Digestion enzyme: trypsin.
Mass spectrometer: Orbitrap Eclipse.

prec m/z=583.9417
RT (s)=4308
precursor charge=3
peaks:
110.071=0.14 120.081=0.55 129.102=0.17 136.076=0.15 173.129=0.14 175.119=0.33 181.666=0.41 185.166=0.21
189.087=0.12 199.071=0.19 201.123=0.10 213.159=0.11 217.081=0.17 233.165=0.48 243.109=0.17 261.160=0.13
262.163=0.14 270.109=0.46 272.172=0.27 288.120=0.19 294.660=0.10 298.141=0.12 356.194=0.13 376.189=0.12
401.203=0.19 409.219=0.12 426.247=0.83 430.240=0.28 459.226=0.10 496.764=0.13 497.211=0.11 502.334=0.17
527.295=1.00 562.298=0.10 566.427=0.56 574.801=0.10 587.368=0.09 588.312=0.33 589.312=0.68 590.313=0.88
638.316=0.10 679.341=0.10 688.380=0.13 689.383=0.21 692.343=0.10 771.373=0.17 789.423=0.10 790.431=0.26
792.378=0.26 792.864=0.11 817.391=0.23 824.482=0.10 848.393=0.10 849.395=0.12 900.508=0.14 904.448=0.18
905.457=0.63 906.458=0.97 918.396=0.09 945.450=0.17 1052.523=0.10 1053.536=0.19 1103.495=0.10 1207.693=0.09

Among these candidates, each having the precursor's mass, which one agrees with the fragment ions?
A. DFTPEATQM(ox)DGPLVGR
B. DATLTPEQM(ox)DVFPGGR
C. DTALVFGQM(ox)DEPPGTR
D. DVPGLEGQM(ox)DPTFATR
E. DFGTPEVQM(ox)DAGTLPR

C = DTALVFGQM(ox)DEPPGTR. Match counts for b and y ions: 1 for A, 3 for B, 9 for C, 1 for D and 2 for E.

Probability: 0.99
Peak labels: y(5) 527.30, Imm-F 120.08, b(3)-H2O 270.11, y(1) 175.12, y(4) 430.24, b(2)-H2O 199.07, b(3) 288.12, b(4) 401.20, b(2) 217.08, y(7) 771.37, a(2) 189.09, y(10) 1103.50, y(6)-H2O 638.32, y(8) 918.40
Likely co-fragmented peptide: LFDTVYPPGR, 2+, precursor 582.81. Ions: b(2) 261.16, b(3) 376.19, y(4) 426.25, y(5) 589.31, y(6) 688.38, y(7) 789.42, y(8) 904.45